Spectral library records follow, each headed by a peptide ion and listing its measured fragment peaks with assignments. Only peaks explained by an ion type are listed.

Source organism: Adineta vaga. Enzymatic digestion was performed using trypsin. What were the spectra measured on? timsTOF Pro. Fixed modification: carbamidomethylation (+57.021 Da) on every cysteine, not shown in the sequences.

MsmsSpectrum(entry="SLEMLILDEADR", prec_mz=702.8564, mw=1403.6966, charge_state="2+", mz_array=[330.1673,461.2067,490.2268,546.2959,556.2806,574.2913,605.2520,718.3368,831.4201,944.5051,1075.5466,1204.5901], intensity_array=[36,17,16,9,11,23,39,87,100,58,34,22], label=["b3","b4","y4","a5","b5-H2O","b5","y5","y6","y7","y8","y9","y10"])
Estimated confidence: 0.99

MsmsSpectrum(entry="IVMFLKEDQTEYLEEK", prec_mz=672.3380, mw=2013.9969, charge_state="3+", mz_array=[518.2869,681.3464,706.3361,753.8596,792.3895,810.4037,911.4432,1154.5216,1283.5687,1524.7512,1671.8075,1802.8506,1901.9182], intensity_array=[5,13,10,5,6,8,5,9,11,26,18,100,21], label=["y4","y5","y11^2+","y12-H2O^2+","y6-H2O","y6","y7","y9","y10","y12","y13","y14","y15"])
Estimated confidence: 0.99

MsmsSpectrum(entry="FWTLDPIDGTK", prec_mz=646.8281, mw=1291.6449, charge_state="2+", mz_array=[305.1811,306.1608,334.1550,417.1919,420.2090,435.2045,441.1978,530.2768,630.3461,637.8215,663.3128,728.3444,745.3724,858.4564,941.4957,959.5034,988.4781,1145.5853], intensity_array=[7,25,25,4,10,9,3,3,70,9,5,3,43,36,8,100,9,19], label=["y3","a2","b2","b3-H2O","y4","b3","internal DPID","b4-H2O","y6","prec-H2O^2+","b5","y7-NH3","y7","y8","y9-H2O","y9","b8","y10"])
Estimated confidence: 0.99

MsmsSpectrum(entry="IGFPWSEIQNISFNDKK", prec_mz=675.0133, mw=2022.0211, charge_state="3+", mz_array=[500.2176,613.3008,651.3480,688.3502,738.3781,799.3702,804.9020,817.3784,851.4606,926.9589,955.4903,965.5073,1093.5671,1206.6443,1422.7269,1687.8451,1705.8534,1909.9507], intensity_array=[8,7,7,5,34,7,8,8,5,5,6,14,8,4,13,9,100,19], label=["internal PWSE","internal PWSEI","y5","b6","y6","b7-H2O","y13^2+","b7","y7","y15^2+","y16^2+","y8","y9","y10","y12","y14-H2O","y14","y16"])
Estimated confidence: 0.99